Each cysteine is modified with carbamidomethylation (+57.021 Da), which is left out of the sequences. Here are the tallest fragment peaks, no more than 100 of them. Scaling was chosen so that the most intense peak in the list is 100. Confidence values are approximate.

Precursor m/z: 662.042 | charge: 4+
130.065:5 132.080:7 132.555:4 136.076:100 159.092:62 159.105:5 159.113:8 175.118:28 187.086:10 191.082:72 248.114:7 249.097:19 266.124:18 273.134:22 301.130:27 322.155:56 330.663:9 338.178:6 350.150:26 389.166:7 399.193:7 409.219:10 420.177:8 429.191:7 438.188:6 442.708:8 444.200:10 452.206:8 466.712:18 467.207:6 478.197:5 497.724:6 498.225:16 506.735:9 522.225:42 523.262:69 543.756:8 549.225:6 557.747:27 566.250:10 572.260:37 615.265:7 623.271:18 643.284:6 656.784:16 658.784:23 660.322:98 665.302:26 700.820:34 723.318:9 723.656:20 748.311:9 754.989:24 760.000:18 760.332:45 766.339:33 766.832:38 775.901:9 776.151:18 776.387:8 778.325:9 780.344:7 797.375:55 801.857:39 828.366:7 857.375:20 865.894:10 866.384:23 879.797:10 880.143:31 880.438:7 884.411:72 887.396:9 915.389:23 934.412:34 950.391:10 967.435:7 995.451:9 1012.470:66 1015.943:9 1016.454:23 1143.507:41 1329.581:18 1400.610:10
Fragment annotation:
* 136.076 = Imm-Y
* 159.092 = Imm-W
* 175.118 = y1
* 266.124 = QH internal
* 273.134 = HY-CO internal
* 301.130 = HY internal
* 322.155 = a2
* 330.663 = y5 2+
* 338.178 = y2
* 350.150 = b2
* 389.166 = MAW internal
* 399.193 = y6 2+
* 409.219 = y3
* 429.191 = QHY internal
* 438.188 = HYH internal
* 442.708 = y7 2+
* 452.206 = WQH internal
* 497.724 = y8-H2O 2+
* 498.225 = y8-NH3 2+
* 506.735 = y8 2+
* 522.225 = b7 2+
* 523.262 = y4
* 549.225 = b8-NH3 2+
* 557.747 = b8 2+
* 566.250 = QHYH internal
* 572.260 = y9 2+
* 615.265 = b4
* 623.271 = b9 2+
* 643.284 = y5-NH3
* 656.784 = y10-NH3 2+
* 658.784 = b10 2+
* 660.322 = y5
* 665.302 = y10 2+
* 700.820 = y11 2+
* 723.318 = y17 3+
* 723.656 = y17 3+ M+1
* 760.332 = b5-H2O
* 766.339 = y12 2+
* 778.325 = b5
* 780.344 = y6-NH3
* 797.375 = y6
* 801.857 = y13 2+
* 857.375 = y14-NH3 2+
* 865.894 = y14 2+
* 884.411 = y7
* 887.396 = a6
* 915.389 = b6
* 934.412 = y15 2+
* 995.451 = y8-NH3
* 1012.470 = y8
* 1015.943 = y16 2+
* 1143.507 = y9
* 1329.581 = y10
* 1400.610 = y11
Candidate sequences: {"YWQHYHQAMAWMQSHHNAYR": "99%"}
Modified residues: none
Formula: C120H157N37O29S2
Calculated monoisotopic mass: 2644.1389 Da
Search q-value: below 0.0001
Protein match: Gem-associated protein 8 (GEMIN8, Q9NWZ8)
Location: 24-43
Organism: Homo sapiens
Order not shown by the fragments: Y1-W2

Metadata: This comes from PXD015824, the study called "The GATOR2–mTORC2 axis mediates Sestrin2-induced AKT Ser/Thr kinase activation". Species: Homo sapiens. Experimental condition: strain: HepG2; material: cell lysate; extract: anti-Flag pull-down; time: 24 h after adenovirus. The peptides come from proteins digested with trypsin. The spectra come from Orbitrap Fusion, and fragmentation was by HCD.